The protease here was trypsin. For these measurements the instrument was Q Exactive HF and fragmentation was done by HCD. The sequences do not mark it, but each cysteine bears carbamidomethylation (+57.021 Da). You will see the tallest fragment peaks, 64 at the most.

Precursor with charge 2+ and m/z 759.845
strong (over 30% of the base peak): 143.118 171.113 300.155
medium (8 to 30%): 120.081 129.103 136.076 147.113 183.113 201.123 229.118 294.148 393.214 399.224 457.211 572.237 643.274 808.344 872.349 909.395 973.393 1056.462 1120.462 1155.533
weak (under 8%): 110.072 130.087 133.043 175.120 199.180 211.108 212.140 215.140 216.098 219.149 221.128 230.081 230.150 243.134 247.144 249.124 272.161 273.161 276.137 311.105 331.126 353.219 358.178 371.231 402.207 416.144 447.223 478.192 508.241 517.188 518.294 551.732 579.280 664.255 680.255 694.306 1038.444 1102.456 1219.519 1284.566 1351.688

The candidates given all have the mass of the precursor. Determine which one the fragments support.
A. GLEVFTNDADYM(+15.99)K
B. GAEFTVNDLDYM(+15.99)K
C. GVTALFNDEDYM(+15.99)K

GLEVFTNDADYM(+15.99)K, candidate A. Counting the matched b and y ions gives 12 for A, 4 for B and 4 for C.

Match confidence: 99%
Assignments: 120.08 = imm F | 129.10 = y1-H2O | 130.09 = y1-NH3 | 136.08 = imm Y | 143.12 = a2 | 147.11 = y1 | 171.11 = b2 | 201.12 = EV-CO internal | 211.11 = EV-H2O internal | 215.14 = LE-CO internal | 216.10 = TN internal | 219.15 = VF-CO internal | 221.13 = FT-CO internal | 229.12 = EV internal | 230.15 = y2-CH4SO | 243.13 = LE internal | 247.14 = VF internal | 249.12 = FT internal | 272.16 = a3 | 276.14 = y2-H2O | 294.15 = y2 | 300.16 = b3 | 311.11 = YM(+15.99) internal | 331.13 = TND internal | 371.23 = a4 | 393.21 = y3-CH4SO | 399.22 = b4 | 416.14 = NDAD internal | 457.21 = y3 | 478.19 = y8-H2O^2 | 508.24 = y4-CH4SO | 551.73 = y9-H2O^2 | 572.24 = y4 | 579.28 = y5-CH4SO | 643.27 = y5 | 694.31 = y6-CH4SO | 808.34 = y7-CH4SO | 872.35 = y7 | 909.40 = y8-CH4SO | 973.39 = y8 | 1056.46 = y9-CH4SO | 1102.46 = y9-H2O | 1120.46 = y9 | 1155.53 = y10-CH4SO | 1219.52 = y10 | 1284.57 = y11-CH4SO